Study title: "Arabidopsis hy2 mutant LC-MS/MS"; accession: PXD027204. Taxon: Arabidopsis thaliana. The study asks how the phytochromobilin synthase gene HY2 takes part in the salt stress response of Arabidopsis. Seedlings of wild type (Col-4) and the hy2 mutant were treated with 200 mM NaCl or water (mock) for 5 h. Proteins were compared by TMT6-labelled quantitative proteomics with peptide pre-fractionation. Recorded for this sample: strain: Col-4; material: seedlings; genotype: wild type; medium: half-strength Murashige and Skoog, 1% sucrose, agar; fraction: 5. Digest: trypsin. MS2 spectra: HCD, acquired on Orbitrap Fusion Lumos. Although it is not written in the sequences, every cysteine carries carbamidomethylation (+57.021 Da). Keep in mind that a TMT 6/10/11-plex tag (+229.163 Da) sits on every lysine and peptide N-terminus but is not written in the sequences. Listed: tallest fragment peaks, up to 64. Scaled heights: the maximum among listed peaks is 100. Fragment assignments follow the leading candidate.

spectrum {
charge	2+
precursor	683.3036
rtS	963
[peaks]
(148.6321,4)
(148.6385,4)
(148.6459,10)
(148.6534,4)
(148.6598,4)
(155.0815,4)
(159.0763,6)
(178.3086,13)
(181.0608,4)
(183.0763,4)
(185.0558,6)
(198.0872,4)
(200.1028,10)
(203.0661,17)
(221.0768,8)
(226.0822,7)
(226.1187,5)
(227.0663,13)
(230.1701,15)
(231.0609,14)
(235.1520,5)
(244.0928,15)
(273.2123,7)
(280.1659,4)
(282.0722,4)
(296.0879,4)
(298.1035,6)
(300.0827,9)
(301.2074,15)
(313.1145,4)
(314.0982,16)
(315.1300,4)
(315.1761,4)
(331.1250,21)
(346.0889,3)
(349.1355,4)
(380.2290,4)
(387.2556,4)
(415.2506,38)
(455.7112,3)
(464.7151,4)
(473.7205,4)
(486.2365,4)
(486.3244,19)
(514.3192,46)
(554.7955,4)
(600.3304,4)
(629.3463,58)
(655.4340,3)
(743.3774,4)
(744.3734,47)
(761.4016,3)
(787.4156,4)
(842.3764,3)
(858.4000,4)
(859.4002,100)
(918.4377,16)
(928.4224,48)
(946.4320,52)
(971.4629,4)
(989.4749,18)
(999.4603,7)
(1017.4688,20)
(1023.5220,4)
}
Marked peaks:
221.0768	y(2)
349.1355	y(3)
301.2074	b(1)
415.2506	b(2)
514.3192	b(3)
629.3463	b(4)
744.3734	b(5)
859.4002	b(6)
946.4320	b(7)
1017.4688	b(8)
203.0661	y(2)-H2O
331.1250	y(3)-H2O
842.3764	b(6)-NH3
928.4224	b(7)-H2O
999.4603	b(8)-H2O
273.2123	a(1)
387.2556	a(2)
486.3244	a(3)
918.4377	a(7)
989.4749	a(8)
159.0763	internal SA
200.1028	internal AQ
231.0609	internal DD
244.0928	internal QD
315.1300	internal AQD
346.0889	internal DDD
230.1701	intact tag
Sequences that fit:
  ANVDDDSAQDS (confident)
Precursor error: +2.3 ppm; Intensity explained: 76%; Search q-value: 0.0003